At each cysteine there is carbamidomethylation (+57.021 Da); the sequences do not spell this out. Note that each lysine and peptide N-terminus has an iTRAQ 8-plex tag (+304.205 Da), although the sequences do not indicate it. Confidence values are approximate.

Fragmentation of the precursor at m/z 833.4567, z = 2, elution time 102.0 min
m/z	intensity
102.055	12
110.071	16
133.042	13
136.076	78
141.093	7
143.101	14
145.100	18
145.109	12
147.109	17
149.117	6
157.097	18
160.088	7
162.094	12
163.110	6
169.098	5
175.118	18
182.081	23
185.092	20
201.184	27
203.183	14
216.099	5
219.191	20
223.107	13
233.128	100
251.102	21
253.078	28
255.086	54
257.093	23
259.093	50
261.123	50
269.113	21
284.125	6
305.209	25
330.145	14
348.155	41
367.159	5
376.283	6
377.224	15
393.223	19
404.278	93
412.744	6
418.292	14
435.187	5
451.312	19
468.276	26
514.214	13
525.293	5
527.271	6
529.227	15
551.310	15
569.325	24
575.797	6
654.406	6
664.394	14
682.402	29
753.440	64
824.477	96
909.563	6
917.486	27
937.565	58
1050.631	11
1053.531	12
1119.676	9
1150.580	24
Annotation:
ion	m/z
y1 +Y	182.081
y2 +S	269.113
y4 +PY	529.227
b1 +Y	468.276
b2 +T	569.325
b3 +I	682.402
b4 +A	753.440
b5 +A	824.477
b6 +L	937.565
b7 +L	1050.631
y2-H2O	251.102
b2-H2O	551.310
b3-H2O	664.394
b8-H2O	1119.676
a3	654.406
a6	909.563
int. SPY-H2O	330.145
int. SPY	348.155
int. SPYS	435.187
Imm-Y	136.076
cleaved tag	305.209
Suggested sequence: YTIAALLSPYSY
Probability: 99%
Mods: only the fixed ones
Formula: C73[13C]7H120N15[15N]O22
Precursor mass error: +1.2 ppm
Bond coverage: 10 of 11
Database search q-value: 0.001
Observed mass: 1664.899 Da
Termini: one end was not made by the enzyme
Order not shown by the fragments: P9-Y10

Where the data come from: The analysed material came from Homo sapiens. The sample: material: uterosacral ligament connective tissue. Protease for the digest: trypsin. For these measurements the instrument was Q Exactive.